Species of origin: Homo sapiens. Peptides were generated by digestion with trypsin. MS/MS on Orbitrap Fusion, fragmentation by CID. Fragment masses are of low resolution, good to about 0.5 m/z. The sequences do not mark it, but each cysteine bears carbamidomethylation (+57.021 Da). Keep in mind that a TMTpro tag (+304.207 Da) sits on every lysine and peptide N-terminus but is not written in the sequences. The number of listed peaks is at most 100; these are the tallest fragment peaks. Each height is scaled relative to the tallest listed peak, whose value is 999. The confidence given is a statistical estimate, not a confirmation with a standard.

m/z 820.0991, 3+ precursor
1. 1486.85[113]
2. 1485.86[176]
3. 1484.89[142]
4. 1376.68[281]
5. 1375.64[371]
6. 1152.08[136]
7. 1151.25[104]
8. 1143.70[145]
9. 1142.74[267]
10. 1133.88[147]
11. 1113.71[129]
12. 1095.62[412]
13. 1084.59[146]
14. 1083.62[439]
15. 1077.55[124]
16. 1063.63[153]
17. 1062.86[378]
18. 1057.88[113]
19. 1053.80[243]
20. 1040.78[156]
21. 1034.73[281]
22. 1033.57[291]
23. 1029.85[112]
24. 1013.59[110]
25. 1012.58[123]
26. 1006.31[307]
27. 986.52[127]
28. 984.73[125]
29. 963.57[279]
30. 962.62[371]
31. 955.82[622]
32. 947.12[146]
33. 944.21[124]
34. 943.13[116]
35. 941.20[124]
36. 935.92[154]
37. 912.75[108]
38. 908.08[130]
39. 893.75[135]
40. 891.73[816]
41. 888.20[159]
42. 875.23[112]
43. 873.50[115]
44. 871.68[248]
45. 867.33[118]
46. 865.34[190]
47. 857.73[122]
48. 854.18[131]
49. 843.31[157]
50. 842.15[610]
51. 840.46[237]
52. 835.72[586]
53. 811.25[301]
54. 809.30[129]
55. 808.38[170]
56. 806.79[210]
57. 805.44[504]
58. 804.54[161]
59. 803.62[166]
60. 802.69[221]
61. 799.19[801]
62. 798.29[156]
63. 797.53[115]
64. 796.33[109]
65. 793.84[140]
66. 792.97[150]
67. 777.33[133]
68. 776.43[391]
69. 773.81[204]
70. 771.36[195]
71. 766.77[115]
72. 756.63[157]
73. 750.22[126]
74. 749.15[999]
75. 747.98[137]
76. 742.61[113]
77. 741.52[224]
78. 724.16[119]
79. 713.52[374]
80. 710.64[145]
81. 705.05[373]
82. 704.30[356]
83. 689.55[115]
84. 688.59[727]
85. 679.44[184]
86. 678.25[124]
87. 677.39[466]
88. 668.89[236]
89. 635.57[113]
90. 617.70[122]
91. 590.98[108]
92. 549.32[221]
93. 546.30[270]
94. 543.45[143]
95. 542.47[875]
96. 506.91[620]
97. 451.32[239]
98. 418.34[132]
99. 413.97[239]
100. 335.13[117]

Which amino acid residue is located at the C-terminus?
Arginine [R].

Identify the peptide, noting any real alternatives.
SHLLAADAPSSAAWVQTLCR
Confidence: 0.99

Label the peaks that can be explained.
y2+ (335.13), b5++ (413.97), b7++ (506.91), b8++ (542.47), y4+ (549.32), b9++ (590.98), b11-H2O++ (668.89), y5+ (677.39), y5+ isotope (678.25), y12++ (688.59), b12++ (713.52), y13++ (724.16), b13++ (749.15), y6+ (776.43), y6+ isotope (777.33), b14++ (842.15), b15++ (891.73), b16++ (955.82), y7+ (962.62), y7+ isotope (963.57), b17++ (1006.31), b7+ (1012.58), y8+ (1033.57), b18++ (1062.86), b8+ (1083.62), b8+ isotope (1084.59), b19++ (1142.74), y12+ (1375.64), y12+ isotope (1376.68)

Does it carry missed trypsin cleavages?
No missed sites.